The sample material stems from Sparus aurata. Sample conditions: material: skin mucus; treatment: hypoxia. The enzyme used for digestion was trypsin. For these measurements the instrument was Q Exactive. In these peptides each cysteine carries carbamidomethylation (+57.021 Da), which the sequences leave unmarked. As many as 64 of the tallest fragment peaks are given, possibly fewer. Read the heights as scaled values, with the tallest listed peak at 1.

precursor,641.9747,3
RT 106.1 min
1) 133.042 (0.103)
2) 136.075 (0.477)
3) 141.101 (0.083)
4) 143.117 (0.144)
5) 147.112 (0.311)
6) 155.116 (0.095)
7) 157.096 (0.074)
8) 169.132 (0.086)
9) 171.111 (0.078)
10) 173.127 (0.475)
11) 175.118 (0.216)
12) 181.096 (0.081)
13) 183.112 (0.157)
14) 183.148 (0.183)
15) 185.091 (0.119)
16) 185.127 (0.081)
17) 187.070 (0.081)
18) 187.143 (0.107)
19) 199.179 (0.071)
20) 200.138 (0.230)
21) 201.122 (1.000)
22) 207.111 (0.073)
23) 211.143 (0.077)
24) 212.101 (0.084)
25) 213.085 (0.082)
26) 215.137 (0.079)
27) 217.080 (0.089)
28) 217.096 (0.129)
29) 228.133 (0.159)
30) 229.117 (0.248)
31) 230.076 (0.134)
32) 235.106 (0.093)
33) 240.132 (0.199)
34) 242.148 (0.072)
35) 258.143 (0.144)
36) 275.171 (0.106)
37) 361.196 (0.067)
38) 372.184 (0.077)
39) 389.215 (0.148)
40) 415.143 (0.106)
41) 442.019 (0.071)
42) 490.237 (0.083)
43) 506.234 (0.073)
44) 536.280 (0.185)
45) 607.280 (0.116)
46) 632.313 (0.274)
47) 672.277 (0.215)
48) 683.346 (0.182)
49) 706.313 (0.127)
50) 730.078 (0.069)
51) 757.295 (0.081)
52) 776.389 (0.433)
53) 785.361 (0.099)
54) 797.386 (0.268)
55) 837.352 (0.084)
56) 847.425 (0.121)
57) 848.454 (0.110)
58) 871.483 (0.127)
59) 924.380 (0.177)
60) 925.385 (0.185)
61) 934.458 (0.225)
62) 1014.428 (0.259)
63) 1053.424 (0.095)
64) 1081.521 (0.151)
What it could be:
1) KEPSDDLNDLNFFNQK (99%)
Calculated mass: 1922.9010 Da | Intensity explained: 22% | Taxon: Sparus aurata | Residues whose order the peaks leave open: K1-E2, P3-D6, N8-D9
Annotated peaks: 147.112 [y1] | 797.386 [y6] | 1014.428 [b9] | 672.277 [b6] | 240.132 [b2-H2O] | 536.280 [y4] | 683.346 [y5] | 389.215 [y3] | 258.143 [b2] | 415.143 [internal PSDD] | 275.171 [y2] | 785.361 [b7] | 372.184 [y3-NH3]
Likely co-fragmented peptide: DLESMTDEWR [z=2] - 175.118 [y1] | 229.117 [b2] | 361.196 [y2] | 490.237 [y3] | 706.313 [y5] | 837.352 [y6] | 924.380 [y7] | 1053.424 [y8]